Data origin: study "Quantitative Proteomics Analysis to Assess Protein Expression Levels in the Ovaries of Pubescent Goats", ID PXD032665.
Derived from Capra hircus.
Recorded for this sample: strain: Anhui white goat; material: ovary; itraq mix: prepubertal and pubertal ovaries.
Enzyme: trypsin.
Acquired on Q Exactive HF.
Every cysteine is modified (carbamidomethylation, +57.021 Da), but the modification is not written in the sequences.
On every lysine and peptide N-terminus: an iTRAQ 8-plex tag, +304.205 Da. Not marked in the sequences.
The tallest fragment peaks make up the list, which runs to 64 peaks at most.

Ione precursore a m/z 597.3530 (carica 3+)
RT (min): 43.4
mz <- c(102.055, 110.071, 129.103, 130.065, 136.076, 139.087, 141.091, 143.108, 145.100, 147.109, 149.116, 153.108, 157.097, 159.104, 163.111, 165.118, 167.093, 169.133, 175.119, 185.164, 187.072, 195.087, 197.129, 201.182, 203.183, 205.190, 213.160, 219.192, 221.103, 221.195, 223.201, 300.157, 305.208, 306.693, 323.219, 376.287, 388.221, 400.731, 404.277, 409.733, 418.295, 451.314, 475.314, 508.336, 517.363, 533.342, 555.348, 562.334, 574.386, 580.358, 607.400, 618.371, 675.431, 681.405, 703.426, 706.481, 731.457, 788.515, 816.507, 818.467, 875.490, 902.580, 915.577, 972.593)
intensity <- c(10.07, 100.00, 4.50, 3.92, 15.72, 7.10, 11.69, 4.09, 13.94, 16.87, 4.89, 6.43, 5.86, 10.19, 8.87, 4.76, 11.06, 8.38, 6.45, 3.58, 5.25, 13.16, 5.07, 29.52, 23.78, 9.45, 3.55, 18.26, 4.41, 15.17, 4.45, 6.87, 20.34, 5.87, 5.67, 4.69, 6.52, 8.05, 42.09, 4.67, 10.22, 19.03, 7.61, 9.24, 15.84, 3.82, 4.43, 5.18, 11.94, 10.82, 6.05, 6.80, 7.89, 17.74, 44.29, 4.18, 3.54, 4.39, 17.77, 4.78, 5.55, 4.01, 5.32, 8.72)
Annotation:
m/z 451.31: y1
m/z 580.36: y2
m/z 681.41: y3
m/z 818.47: y4
m/z 409.73: y4²⁺
m/z 875.49: y5
m/z 404.28: b1
m/z 517.36: b2
m/z 574.39: b3
m/z 703.43: b4
m/z 816.51: b5
m/z 915.58: b6
m/z 972.59: b7
m/z 400.73: y4-H2O²⁺
m/z 376.29: a1
m/z 675.43: a4
m/z 788.52: a5
m/z 129.10: int VG-CO
m/z 157.10: int VG
m/z 167.09: int GH-CO
m/z 185.16: int LV-CO
m/z 187.07: int GE
m/z 195.09: int GH
m/z 213.16: int LV
m/z 102.06: imm. E
m/z 110.07: imm. H
m/z 305.21: intact tag
Possible peptides:
1) VIGELVGHTEK (90%)
Theoretical neutral mass: 1789.0559 Da | Bond coverage: 10 of 10 | Order not fixed by the main ion series: none